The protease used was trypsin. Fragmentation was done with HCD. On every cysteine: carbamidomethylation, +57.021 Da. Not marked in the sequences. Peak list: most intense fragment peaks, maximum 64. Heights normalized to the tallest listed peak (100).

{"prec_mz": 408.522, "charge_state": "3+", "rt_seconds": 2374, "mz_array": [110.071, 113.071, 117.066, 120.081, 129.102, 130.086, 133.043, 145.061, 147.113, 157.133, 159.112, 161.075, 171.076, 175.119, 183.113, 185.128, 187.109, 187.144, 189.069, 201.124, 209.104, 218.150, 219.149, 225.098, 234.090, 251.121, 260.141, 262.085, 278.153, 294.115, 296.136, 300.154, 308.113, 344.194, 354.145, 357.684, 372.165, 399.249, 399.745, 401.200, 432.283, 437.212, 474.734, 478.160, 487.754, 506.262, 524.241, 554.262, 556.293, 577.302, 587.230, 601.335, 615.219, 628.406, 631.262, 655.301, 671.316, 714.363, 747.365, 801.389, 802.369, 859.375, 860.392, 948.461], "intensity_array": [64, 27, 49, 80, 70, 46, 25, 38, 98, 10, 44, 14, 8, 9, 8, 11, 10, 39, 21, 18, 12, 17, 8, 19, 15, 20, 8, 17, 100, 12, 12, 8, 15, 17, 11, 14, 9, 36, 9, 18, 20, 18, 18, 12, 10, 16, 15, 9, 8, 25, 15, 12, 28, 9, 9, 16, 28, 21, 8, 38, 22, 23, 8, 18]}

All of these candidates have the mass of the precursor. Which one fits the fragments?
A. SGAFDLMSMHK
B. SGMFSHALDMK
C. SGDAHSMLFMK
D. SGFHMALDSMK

Option B, SGMFSHALDMK.

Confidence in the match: 0.99
Ion assignments: 147.11 is y1 +K, 278.15 is y2 +M, 506.26 is y4 +LD, 577.30 is y5 +A, 714.36 is y6 +H, 357.68 is y6(2+), 801.39 is y7 +S, 401.20 is y7(2+), 948.46 is y8 +F, 474.73 is y8(2+), 145.06 is b2 +SG, 129.10 is y1-H2O, 130.09 is y1-NH3, 260.14 is y2-H2O, 117.07 is a2, 157.13 is AL-CO internal, 161.08 is GM-CO internal, 185.13 is AL internal, 189.07 is GM internal, 209.10 is HA internal, 225.10 is SH internal, 296.14 is SHA internal, 300.15 is ALD internal, 372.17 is FSH internal, 437.21 is HALD internal, 110.07 is H immonium, 120.08 is F immonium